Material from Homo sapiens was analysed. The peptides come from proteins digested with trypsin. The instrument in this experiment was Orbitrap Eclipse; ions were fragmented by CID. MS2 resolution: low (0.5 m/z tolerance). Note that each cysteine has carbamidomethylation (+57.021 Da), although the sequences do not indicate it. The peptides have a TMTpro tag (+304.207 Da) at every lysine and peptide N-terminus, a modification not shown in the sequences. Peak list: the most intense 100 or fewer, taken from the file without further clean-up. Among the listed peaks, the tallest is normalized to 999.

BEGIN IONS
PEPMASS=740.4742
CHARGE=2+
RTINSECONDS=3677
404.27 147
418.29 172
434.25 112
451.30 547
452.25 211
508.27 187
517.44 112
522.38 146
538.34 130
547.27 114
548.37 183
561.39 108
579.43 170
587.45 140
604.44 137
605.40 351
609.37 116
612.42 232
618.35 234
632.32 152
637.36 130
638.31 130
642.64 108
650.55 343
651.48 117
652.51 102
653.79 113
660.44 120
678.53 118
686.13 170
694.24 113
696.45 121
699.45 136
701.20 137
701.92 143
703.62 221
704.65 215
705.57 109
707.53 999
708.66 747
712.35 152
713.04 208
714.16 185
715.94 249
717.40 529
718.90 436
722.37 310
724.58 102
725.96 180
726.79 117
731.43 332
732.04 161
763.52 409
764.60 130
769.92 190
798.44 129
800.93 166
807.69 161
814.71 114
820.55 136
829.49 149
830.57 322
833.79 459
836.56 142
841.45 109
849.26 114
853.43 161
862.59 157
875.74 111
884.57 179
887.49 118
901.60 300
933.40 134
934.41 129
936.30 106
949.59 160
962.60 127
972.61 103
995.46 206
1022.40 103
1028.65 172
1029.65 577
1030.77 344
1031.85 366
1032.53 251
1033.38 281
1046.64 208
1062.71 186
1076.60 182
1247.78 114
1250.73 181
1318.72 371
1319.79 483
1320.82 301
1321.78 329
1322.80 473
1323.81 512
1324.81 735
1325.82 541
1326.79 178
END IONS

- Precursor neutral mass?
  (m/z − 1.00728) × 2 = 1478.934 Da.

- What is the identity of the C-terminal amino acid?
  K (lysine).

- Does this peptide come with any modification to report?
  Nope.

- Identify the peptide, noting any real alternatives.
  ELAVLAQK
Reliability: secure
Competing matches: nothing close

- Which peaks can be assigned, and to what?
  434.25,b1+
451.30,y1+
452.25,y1+ 13C
547.27,b2+
561.39,y2-H2O+
579.43,y2+
618.35,b3+
650.55,y3+
651.48,y3+ 13C
699.45,b4-H2O+
717.40,b4+
731.43,parent-H2O++
763.52,y4+
764.60,y4+ 13C
830.57,b5+
862.59,y5+
901.60,b6+
1029.65,b7+
1030.77,b7+ 13C
1046.64,y7+